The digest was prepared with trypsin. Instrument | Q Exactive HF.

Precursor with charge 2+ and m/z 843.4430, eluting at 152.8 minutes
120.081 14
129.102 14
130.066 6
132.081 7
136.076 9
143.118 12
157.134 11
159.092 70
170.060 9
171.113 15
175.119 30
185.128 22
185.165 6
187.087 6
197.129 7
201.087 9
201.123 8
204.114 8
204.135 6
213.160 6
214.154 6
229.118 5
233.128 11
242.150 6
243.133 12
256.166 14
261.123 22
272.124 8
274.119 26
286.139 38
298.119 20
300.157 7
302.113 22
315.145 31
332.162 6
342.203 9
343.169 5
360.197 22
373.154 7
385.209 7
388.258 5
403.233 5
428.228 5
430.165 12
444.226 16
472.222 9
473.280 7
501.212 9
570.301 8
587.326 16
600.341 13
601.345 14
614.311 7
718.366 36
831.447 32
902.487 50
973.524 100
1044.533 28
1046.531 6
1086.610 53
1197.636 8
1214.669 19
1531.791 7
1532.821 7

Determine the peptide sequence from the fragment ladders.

The precursor ion (m/z 843.4430, charge 2+) has a neutral mass of 1684.871 Da.

y series, read from the C-terminus, starting from water plus a proton (19.018):
y1 175.119: +156.101 = R
y3 360.197: +185.078 = a mass that would fit A + N, or G + Q
y4 473.280: +113.083 = L/I
y5 587.326: +114.046 = N
y6 718.366: +131.040 = M
y7 831.447: +113.081 = L/I
y8 902.487: +71.040 = A
y9 973.524: +71.037 = A
y10 1086.610: +113.086 = L/I
y11 1214.669: +128.059 = Q
Gap from the last y ion to MH+: 471.21 = a stretch of undetermined residues

b ladder, read from the N-terminal end, beginning with a proton (1.007):
b2 171.113: +170.106 = a mass that would fit A + V, or G + L/I
b3 286.139: +115.026 = D
b4 472.222: +186.083 = W

Partial sequence: <170.106>DWQLAALMNL<185.078>R. Any L could be I.

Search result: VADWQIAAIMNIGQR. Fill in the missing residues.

The gap of 170.106 is VA, calculated 170.106.
The gap of 185.078 is GQ, calculated 185.080.
The peptide's calculated mass is 1684.872 Da.

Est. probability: 99%
Assignments: 175.119 -> y1 +R | 360.197 -> y3 +GQ | 473.280 -> y4 +I | 587.326 -> y5 +N | 718.366 -> y6 +M | 831.447 -> y7 +I | 902.487 -> y8 +A | 973.524 -> y9 +A | 1086.610 -> y10 +I | 1214.669 -> y11 +Q | 171.113 -> b2 +VA | 286.139 -> b3 +D | 472.222 -> b4 +W | 343.169 -> y3-17 | 570.301 -> y5-17 | 1197.636 -> y11-17 | 143.118 -> a2 | 444.226 -> a4 | 214.154 -> int(QI-28) | 242.150 -> int(QI) | 274.119 -> int(DW-28) | 302.113 -> int(DW) | 315.145 -> int(WQ) | 428.228 -> int(WQI) | 501.212 -> int(ADWQ) | 159.092 -> imm. W
Likely also present: LAAEVLEVVAPYVKPGVSTAELDR [z=3] - 185.128 -> b2 | 256.166 -> b3 | 385.209 -> b4 | 403.233 -> y3 | 1044.533 -> y10